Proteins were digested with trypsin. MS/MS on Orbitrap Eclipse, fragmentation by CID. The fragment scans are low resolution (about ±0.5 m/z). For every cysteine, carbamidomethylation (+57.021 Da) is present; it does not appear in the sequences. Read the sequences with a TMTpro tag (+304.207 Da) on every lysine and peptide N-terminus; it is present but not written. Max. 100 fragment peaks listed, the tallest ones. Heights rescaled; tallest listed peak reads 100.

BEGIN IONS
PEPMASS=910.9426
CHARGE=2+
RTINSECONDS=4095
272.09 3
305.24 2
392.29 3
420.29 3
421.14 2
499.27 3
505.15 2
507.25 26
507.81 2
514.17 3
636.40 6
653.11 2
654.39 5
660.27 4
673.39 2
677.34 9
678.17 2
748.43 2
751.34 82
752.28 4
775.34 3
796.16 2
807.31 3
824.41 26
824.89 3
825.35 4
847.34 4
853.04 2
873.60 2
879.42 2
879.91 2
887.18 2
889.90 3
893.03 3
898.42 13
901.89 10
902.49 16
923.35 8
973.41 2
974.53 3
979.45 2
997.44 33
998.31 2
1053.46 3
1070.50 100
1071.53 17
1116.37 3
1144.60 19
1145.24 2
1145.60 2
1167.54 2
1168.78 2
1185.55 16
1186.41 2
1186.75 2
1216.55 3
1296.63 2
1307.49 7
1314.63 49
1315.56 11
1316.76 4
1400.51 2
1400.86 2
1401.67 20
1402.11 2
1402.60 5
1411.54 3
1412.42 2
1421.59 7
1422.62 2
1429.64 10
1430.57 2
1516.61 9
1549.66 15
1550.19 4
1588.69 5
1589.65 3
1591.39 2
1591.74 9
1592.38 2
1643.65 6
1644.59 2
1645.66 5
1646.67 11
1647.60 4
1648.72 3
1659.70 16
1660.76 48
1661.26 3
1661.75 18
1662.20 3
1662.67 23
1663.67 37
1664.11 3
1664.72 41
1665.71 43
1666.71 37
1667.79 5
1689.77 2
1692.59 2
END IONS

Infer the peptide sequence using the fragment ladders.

For precursor m/z 910.9426 and charge 2+: neutral mass 1819.871 Da.

From the C-terminus, the y series, with water plus one proton (19.018) as its origin:
y2 272.09: +253.07 = possibly P + R (order not shown)
y4 514.17: +242.08 = possibly E + L/I, or N + Q (order not shown)
y5 677.34: +163.17 = Y
y6 824.41: +147.07 = F
y7 923.35: +98.94 = V
y8 1070.50: +147.15 = F
y9 1185.55: +115.05 = D
y10 1314.63: +129.08 = E
y11 1429.64: +115.01 = D
The gap from the last y ion to the whole peptide (MH+) is 391.24, which corresponds to S with the terminal +304.21

Beginning at a proton (1.007), read the b ions from the N-terminus:
b1 392.29: +391.28 = S with the terminal +304.21
b2 507.25: +114.96 = D
b3 636.40: +129.15 = E
b4 751.34: +114.94 = D
b5 898.42: +147.08 = F
b6 997.44: +99.02 = V
b7 1144.60: +147.16 = F
b8 1307.49: +162.89 = Y
b9 1421.59: +114.10 = N
b10 1549.66: +128.07 = Q
b11 1646.67: +97.01 = P
From the last b ion to the whole peptide (MH+ - H2O): 156.20 = R

It matches SDEDFVFYNQPR, which is 1819.870 Da by calculation.

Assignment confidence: 0.99
Fragment ions:
272.09 → y2
392.29 → b1
507.25 → b2
514.17 → y4
636.40 → b3
660.27 → y5-NH3
677.34 → y5
678.17 → y5 isotope
751.34 → b4
752.28 → b4 isotope
807.31 → y6-NH3
824.41 → y6
898.42 → b5
901.89 → p-H2O++
923.35 → y7
979.45 → b6-H2O
997.44 → b6
998.31 → b6 isotope
1053.46 → y8-NH3
1070.50 → y8
1071.53 → y8 isotope
1144.60 → b7
1167.54 → y9-H2O
1185.55 → y9
1186.41 → y9 isotope
1296.63 → y10-H2O
1307.49 → b8
1314.63 → y10
1315.56 → y10 isotope
1411.54 → y11-H2O
1412.42 → y11-H2O isotope
1421.59 → b9
1422.62 → b9 isotope
1429.64 → y11
1430.57 → y11 isotope
1549.66 → b10
1646.67 → b11
1647.60 → b11 isotope